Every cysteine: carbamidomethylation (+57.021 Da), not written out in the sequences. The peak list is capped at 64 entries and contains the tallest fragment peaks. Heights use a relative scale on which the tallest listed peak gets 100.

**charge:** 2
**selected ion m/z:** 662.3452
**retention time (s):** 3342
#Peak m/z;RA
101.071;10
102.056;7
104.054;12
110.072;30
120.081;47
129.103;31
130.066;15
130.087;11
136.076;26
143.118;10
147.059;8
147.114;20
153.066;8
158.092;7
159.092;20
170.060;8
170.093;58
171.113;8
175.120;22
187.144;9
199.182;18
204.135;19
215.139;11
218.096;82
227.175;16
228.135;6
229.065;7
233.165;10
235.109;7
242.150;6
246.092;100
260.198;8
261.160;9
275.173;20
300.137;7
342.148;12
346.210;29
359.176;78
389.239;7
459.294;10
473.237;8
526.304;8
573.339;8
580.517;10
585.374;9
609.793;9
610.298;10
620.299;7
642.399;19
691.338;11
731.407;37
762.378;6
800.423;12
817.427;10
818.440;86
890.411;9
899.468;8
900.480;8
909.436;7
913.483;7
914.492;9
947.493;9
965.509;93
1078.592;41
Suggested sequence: NMLFSGTNIAAGK (prob. 99%)
Monoisotopic mass: 1322.6653 Da | Precursor error: +8.0 ppm | Share of listed intensity explained: 63% | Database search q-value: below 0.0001 | Neutral mass: 1322.676 Da | Stretches of unproven order: N1-M2, G6-T7
Fragment assignments:
imm. M	104.054
imm. F	120.081
y1-18	129.103
y1-17	130.087
y1	147.114
y2	204.135
a2	218.096
internal NI	228.135
b2-17	229.065
internal LF-28	233.165
internal FS	235.109
b2	246.092
internal LF	261.160
y3	275.173
b3-17	342.148
y4	346.210
b3	359.176
y5	459.294
y6	573.339
y8	731.407
y9-18	800.423
y9	818.440
y10-18	947.493
y10	965.509
y11	1078.592

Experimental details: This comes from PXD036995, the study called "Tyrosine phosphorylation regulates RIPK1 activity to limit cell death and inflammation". Sample origin: Homo sapiens. Conditions of this sample: strain: HEK293T; material: cells; genotype: overexpression of Flag-tagged human RIPK1; treatment: anti-Flag pull-down of Flag-RIPK1; extract: anti-Flag immunoprecipitate, in-gel tryptic digest. Digested with trypsin. MS instrument: Orbitrap Fusion | fragmentation: HCD.